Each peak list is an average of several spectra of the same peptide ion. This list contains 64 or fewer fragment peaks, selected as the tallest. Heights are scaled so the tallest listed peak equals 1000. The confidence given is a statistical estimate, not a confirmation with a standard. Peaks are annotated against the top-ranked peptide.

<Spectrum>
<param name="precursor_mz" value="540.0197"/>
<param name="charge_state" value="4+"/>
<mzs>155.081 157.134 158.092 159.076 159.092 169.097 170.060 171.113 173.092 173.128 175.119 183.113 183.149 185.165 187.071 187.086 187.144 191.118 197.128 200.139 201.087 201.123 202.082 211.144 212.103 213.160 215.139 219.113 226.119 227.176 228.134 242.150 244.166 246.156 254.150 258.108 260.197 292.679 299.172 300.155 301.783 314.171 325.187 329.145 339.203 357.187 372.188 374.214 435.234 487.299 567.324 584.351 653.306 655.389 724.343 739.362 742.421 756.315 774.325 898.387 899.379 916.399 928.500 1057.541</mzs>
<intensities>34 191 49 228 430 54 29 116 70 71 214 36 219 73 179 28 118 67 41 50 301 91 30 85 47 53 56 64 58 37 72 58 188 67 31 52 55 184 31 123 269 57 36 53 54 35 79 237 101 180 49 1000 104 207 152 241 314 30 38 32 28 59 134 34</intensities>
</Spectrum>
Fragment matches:
175.119 → y1+ +R
246.156 → y2+ +A
374.214 → y3+ +Q
487.299 → y4+ +I
584.351 → y5+ +P
292.679 → y5++
655.389 → y6+ +A
742.421 → y7+ +S
928.500 → y8+ +W
1057.541 → y9+ +E
187.071 → b2+ +DA
300.155 → b3+ +L
774.325 → b8+
916.399 → b10+ +AA
158.092 → y1-NH3+
357.187 → y3-NH3+
567.324 → y5-NH3+
756.315 → b8-H2O+
898.387 → b10-H2O+
899.379 → b10-NH3+
159.076 → a2+
155.081 → int TA-H2O
169.097 → int AP
173.092 → int TA
183.149 → int PI-CO
200.139 → int LN-CO
201.087 → int AE
202.082 → int NS
211.144 → int PI
228.134 → int LN
242.150 → int IQ
299.172 → int ALN
314.171 → int LAE
339.203 → int PIQ
372.188 → int LNSG
159.092 → imm W
Ranked matches: {"DALNSGDTAALAEWSAPIQAR": "high, 99%"}
Formula: C92H145N27O33; Explained intensity: 67%; Source protein: 5-methyltetrahydropteroyltriglutamate--homocysteine methyltransferase (metE, P25665); Residues: 361-381; Species: Escherichia coli; Residues whose order the peaks leave open: D1-A2, N4-T8, L11-A12

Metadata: Species: Escherichia coli. Fragmentation was done with HCD.